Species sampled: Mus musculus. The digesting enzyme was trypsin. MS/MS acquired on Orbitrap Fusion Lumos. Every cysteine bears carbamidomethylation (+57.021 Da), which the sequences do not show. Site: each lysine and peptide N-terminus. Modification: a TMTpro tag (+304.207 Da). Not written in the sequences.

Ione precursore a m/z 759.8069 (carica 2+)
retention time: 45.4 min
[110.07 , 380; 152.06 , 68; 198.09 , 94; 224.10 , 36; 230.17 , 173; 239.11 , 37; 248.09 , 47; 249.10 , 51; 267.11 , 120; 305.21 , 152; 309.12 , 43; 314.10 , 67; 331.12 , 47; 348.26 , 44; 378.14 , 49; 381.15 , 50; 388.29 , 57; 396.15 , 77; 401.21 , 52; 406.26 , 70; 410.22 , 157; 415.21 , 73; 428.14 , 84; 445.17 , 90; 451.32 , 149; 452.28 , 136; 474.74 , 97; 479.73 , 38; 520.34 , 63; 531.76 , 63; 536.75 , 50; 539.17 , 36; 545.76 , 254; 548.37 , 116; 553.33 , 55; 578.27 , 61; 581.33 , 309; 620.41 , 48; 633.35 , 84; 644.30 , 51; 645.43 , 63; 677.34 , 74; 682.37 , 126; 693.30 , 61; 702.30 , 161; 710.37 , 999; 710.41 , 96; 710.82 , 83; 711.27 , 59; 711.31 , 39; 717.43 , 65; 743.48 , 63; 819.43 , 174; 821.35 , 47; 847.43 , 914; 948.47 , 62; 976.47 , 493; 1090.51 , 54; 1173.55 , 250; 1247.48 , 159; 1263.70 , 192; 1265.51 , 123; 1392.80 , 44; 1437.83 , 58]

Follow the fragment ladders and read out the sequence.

A neutral mass of 1517.599 Da follows from the precursor at m/z 759.8069 with charge 2+.

b fragments, read from the N-terminus, starting with one proton (1.007):
b1 452.28: +451.27 = F with the terminal +304.21
b2 581.33: +129.05 = E
b3 710.37: +129.04 = E
b4 847.43: +137.06 = H
b5 976.47: +129.04 = E
b6 1090.51: +114.04 = N
Last b ion to MH+ minus water: 410.09 = residues left unassigned

Together the steps give FEEHEN[410.09], with each open stretch written as its mass.

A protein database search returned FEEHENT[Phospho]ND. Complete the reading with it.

410.09 Da is T[Phospho]ND, whose residues add up to 410.084.
Its calculated mass is 1517.600 Da, and the precursor gives 1517.599.

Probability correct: 99%
What each peak is:
Imm-H: 110.07
internal EH-CO: 239.11
y2: 248.09
internal EH-H2O: 249.10
internal EH: 267.11
whole tag: 305.21
y3-H3PO4: 331.12
internal EEH-H2O: 378.14
internal HEN: 381.15
internal EEH: 396.15
b4-H2O 2+: 415.21
y4-H3PO4: 445.17
b1: 452.28
b5-H2O 2+: 479.73
b6-H2O 2+: 536.75
b6 2+: 545.76
a2: 553.33
b2: 581.33
b8-H3PO4 2+: 644.30
a3: 682.37
b3: 710.37
precursor-H3PO4 2+: 710.82
y6-H3PO4: 711.27
a4: 819.43
b4: 847.43
a5: 948.47
b5: 976.47
b6: 1090.51
b7-H3PO4: 1173.55